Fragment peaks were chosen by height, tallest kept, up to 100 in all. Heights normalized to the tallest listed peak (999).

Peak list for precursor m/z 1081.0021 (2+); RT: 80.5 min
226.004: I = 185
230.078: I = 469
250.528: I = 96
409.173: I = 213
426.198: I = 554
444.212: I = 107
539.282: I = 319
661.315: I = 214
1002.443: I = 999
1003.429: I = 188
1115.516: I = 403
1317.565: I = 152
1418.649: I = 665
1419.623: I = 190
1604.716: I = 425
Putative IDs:
* DNLTLWTSDLPEDAEDAQK (90%)
Mods: none
Formula: C92H141N23O37
Share of listed intensity explained: 83%
Bonds covered: 8 of 18
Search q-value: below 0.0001
From protein: 14-3-3 protein 9 (TFT9, P93214)
Residues: 229-247
Organism: Solanum lycopersicum
Residues whose order the peaks leave open: D1-N2, L3-T4, S8-D9, P11-D13, A14-K19
Peak annotations:
230.078 b2
426.198 b4-H2O
444.212 b4
539.282 b5-H2O
661.315 y6
1002.443 y9
1115.516 y10
1317.565 y12
1418.649 y13
1604.716 y14

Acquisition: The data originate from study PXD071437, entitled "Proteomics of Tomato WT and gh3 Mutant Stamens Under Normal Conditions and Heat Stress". Organism(s): Solanum lycopersicum. Cleaved with trypsin. Instrument of acquisition: Q Exactive.